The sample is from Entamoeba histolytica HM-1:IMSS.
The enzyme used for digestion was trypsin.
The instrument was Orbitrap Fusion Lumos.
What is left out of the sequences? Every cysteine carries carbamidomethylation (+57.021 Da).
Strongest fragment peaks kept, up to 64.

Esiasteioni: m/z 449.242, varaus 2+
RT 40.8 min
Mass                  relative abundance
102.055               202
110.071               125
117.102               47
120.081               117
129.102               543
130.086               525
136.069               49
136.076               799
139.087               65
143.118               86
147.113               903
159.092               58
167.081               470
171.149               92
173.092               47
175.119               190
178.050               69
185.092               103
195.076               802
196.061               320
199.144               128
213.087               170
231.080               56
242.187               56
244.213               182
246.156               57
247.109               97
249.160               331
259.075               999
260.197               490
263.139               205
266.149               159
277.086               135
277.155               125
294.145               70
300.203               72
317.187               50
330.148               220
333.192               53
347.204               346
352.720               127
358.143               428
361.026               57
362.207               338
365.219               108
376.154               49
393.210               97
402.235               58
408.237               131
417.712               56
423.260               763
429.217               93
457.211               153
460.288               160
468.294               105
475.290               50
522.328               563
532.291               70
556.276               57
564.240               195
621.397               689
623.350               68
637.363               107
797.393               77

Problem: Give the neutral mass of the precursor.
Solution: Evaluating 2 × (m/z − 1.00728) gives 896.469 Da.

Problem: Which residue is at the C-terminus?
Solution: Lysine (K).

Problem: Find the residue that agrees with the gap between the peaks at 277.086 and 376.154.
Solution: For a gap of 99.068, the match is valine (V), with residue mass 99.068.

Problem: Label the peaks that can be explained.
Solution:
- a1, 102.055
- y1-H2O, 129.102
- y1-NH3, 130.086
- Y immonium, 136.076
- y1, 147.113
- int(VV-CO), 171.149
- int(VV), 199.144
- b2-CH4SO, 213.087
- y2-H2O, 242.187
- int(M[Oxidation]V), 247.109
- int(YI-CO), 249.160
- b2-H2O, 259.075
- y2, 260.197
- int(VY), 263.139
- b2, 277.086
- int(YI), 277.155
- b3-H2O, 358.143
- int(VVY), 362.207
- b3, 376.154
- y3, 423.260
- b4-H2O, 457.211
- int(VVYI), 475.290
- y4, 522.328
- y5, 621.397

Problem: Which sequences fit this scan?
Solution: EM[Oxidation]VVYIK
Estimated probability: 99%

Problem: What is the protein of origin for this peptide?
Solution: Adenylyl cyclase-associated protein (EHI_136150, C4M295), residues 202 to 208.

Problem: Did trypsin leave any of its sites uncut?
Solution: No site was missed.

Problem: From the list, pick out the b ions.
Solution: b2 and b3.

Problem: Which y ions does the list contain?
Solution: y1, y2, y3, y4 and y5.